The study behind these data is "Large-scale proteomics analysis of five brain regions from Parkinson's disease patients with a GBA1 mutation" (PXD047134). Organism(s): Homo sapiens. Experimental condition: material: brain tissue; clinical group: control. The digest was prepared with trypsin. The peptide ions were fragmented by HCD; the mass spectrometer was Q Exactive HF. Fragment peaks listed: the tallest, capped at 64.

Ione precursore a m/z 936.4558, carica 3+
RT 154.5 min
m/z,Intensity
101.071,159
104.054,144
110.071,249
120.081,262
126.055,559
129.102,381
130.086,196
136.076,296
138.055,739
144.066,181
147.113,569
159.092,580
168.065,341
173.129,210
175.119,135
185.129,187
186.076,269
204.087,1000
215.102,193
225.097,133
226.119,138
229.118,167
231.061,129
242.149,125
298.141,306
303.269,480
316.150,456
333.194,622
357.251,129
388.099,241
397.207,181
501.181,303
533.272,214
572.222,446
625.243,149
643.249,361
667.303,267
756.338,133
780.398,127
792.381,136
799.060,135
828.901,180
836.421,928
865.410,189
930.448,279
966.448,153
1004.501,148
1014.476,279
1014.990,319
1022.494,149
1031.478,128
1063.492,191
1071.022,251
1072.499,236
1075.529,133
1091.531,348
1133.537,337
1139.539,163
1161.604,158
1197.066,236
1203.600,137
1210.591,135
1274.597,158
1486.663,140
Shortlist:
1) VDTVN[+0.9840]HLADELINSGHSDAATIAEWK (very strong, 98%)
Chemical formula: C121H187N33O44; Theoretical neutral mass: 2806.3410 Da; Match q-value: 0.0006; Order taken from the database: V1-D2, A8-D9, E10-I12, N13-H16, D18-I22, A23-E24
Assigned peaks: immonium H at 110.071 | y1-H2O at 129.102 | y1-NH3 at 130.086 | y1 at 147.113 | immonium W at 159.092 | b2 at 215.102 | b3-H2O at 298.141 | b3 at 316.150 | y2 at 333.194 | b4-H2O at 397.207 | y4 at 533.272 | b6 at 667.303 | b7 at 780.398 | prec-H2O 3+ at 930.448 | b9 at 966.448 | y9 at 1004.501 | y19 2+ at 1014.476 | y20 2+ at 1071.022 | b21-H2O 2+ at 1072.499 | y10 at 1091.531 | y21 2+ at 1139.539 | y22 2+ at 1197.066 | y11-H2O at 1210.591 | y14 at 1486.663